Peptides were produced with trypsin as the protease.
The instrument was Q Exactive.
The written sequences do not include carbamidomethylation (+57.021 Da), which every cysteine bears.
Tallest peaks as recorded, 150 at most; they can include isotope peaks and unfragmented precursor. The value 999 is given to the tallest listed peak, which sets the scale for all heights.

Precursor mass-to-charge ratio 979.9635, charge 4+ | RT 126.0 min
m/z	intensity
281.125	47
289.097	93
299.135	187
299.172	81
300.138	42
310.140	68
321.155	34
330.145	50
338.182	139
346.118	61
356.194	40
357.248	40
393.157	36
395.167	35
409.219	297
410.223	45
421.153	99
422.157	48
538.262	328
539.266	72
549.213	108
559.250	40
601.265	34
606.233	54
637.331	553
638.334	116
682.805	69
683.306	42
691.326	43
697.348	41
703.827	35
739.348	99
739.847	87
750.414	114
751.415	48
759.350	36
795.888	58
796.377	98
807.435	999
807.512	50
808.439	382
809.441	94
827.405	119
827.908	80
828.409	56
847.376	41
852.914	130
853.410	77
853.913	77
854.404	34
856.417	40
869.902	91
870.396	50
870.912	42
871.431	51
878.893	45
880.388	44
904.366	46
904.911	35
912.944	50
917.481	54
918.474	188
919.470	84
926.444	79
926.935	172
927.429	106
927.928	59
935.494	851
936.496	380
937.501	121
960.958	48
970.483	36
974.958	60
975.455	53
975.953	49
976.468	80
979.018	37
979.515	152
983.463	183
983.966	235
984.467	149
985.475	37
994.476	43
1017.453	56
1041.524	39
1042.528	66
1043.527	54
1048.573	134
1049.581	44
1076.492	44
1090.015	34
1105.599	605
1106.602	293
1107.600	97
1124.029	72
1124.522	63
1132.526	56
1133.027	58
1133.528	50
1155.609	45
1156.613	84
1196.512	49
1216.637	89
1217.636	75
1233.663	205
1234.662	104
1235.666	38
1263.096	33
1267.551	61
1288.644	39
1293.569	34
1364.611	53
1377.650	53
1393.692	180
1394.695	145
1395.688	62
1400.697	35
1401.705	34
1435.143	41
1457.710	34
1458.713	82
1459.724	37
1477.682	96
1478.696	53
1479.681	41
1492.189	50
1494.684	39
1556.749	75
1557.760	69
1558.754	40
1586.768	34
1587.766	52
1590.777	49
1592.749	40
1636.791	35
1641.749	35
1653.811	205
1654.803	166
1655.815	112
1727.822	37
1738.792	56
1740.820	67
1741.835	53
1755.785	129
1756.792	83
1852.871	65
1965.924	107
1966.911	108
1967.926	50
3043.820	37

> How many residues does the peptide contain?
The peptide is 34 residues long.

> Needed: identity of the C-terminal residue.
R = arginine.

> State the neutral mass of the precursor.
It comes to 3915.825 Da, via (m/z − 1.00728) × 4.

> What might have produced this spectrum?
LPPDYQAAHHEFALNFNPNSPYCQGIQGIVEAYR, 99%

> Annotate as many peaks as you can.
internal-PNS-H2O: 281.125
internal-CQ: 289.097
internal-PNS: 299.135
internal-ALN: 299.172
internal-PNS M+1: 300.138
internal-PPD: 310.140
y2-NH3: 321.155
y2: 338.182
internal-CQG: 346.118
internal-GIQG: 356.194
y3: 409.219
y3 M+1: 410.223
internal-PYC: 421.153
internal-PYC M+1: 422.157
y4: 538.262
y4 M+1: 539.266
internal-PYCQ: 549.213
internal-PNSPY: 559.250
internal-PPDYQ: 601.265
internal-PYCQG: 606.233
y5: 637.331
y5 M+1: 638.334
y12^2: 697.348
b12^2: 703.827
b13^2: 739.348
b13^2 M+1: 739.847
y6: 750.414
y6 M+1: 751.415
b14^2: 795.888
y7: 807.435
y7 M+1: 808.439
y7 M+2: 809.441
y14^2: 827.405
y14^2 M+1: 827.908
y14^2 M+2: 828.409
b15^2: 852.914
b15^2 M+1: 853.410
b15^2 M+2: 853.913
b8: 856.417
y8-H2O: 917.481
y8-NH3: 918.474
y8-NH3 M+1: 919.470
b16^2: 926.444
y32^4: 927.429
y8: 935.494
y8 M+1: 936.496
y8 M+2: 937.501
b17-NH3^2: 974.958
b17-NH3^2 M+1: 975.455
b17-NH3^2 M+2: 975.953
y17^2: 976.468
b17^2: 983.463
b17^2 M+1: 983.966
b17^2 M+2: 984.467
y9: 1048.573
y9 M+1: 1049.581
y10: 1105.599
y10 M+1: 1106.602
y10 M+2: 1107.600
b20^2: 1132.526
b20^2 M+1: 1133.027
b20^2 M+2: 1133.528
y11-NH3: 1216.637
y11-NH3 M+1: 1217.636
y11: 1233.663
y11 M+1: 1234.662
y11 M+2: 1235.666
y12: 1393.692
y12 M+1: 1394.695
y12 M+2: 1395.688
b25^2: 1435.143
b13: 1477.682
b13 M+1: 1478.696
y13: 1556.749
y13 M+1: 1557.760
y13 M+2: 1558.754
b14: 1590.777
y14-NH3: 1636.791
y14: 1653.811
y14 M+1: 1654.803
y14 M+2: 1655.815
b17: 1965.924
b17 M+1: 1966.911
b17 M+2: 1967.926